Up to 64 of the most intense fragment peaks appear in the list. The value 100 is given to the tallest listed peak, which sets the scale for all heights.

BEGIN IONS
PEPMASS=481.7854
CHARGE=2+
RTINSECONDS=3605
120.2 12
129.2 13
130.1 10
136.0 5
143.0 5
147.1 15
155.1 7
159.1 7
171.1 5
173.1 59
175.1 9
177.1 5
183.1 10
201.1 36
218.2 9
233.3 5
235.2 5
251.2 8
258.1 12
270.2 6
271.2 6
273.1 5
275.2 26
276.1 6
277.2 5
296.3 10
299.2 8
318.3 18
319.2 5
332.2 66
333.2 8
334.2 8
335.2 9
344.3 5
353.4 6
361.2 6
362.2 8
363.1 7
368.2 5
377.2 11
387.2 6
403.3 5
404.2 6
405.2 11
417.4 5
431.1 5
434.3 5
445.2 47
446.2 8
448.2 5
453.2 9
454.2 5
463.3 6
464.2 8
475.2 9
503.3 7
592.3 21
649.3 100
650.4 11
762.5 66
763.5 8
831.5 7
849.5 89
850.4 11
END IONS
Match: ISLGFLGGAK
ID confidence: 0.99
Not ruled out: n/a
Modified residues: none
Precursor error: -3.5 ppm
Matched intensity: 64%
Protein: Iron-sulfur clusters transporter ABCB7, mitochondrial (ABCB7, O75027)
Protein positions: 142-151
Neutral mass: 961.556 Da
Cleavage: one end was not made by the enzyme
Order not fixed by the main ion series: none
Identified fragments:
y1: 147.1
a2: 173.1
b2-H2O: 183.1
b2: 201.1
y2: 218.2
y3-NH3: 258.1
y3: 275.2
y4: 332.2
y5: 445.2
y5 isotope: 446.2
y6: 592.3
y7: 649.3
y7 isotope: 650.4
y8: 762.5
y8 isotope: 763.5
y9-H2O: 831.5
y9: 849.5
y9 isotope: 850.4

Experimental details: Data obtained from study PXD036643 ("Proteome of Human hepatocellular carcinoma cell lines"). The sample is from Homo sapiens. Experimental condition: run type: fraction series; strain: HCCLM3; material: cultured cells; health: hepatocellular carcinoma; medium: DMEM with 10% fetal bovine serum; extract: whole-cell lysate tryptic peptides, high-pH reversed-phase fractionated; fraction: 1. The proteins underwent trypsin digestion. Instrument: Q Exactive HF; fragmentation: HCD. Fragments were measured at unit resolution, so match them within 0.5 m/z.